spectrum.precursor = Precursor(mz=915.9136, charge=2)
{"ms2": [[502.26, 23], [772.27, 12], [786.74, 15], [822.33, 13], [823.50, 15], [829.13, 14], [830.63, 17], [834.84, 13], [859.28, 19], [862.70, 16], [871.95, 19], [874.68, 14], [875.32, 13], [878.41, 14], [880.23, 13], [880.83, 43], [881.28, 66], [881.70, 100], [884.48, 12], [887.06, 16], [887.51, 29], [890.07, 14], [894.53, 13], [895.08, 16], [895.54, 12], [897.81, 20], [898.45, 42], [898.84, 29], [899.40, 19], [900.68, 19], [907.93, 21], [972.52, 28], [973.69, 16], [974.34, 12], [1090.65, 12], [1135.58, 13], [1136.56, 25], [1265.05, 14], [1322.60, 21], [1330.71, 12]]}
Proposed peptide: C[Carbamidomethyl]EGYDAYDLEILVDR
ID confidence: probable, 90%
Modifications: carbamidomethylation on C1; Molecular formula: C79H119N19O29S; Precursor mass error: -0.8 ppm; Explained intensity: 13%; Backbone bonds with an ion: 4 of 14; Neutral mass: 1829.813 Da
Ions assigned:
- y4, 502.26
- y8, 972.52
- y9, 1135.58
- b7, 859.28
- b8, 974.34
- y8 isotope, 973.69

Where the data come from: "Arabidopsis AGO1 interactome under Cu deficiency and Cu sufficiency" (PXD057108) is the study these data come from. The origin of the sample is Arabidopsis thaliana. Proteins were digested with trypsin. Fragmentation: CID; instrument: Orbitrap Fusion. Fragment tolerance: 0.5 m/z.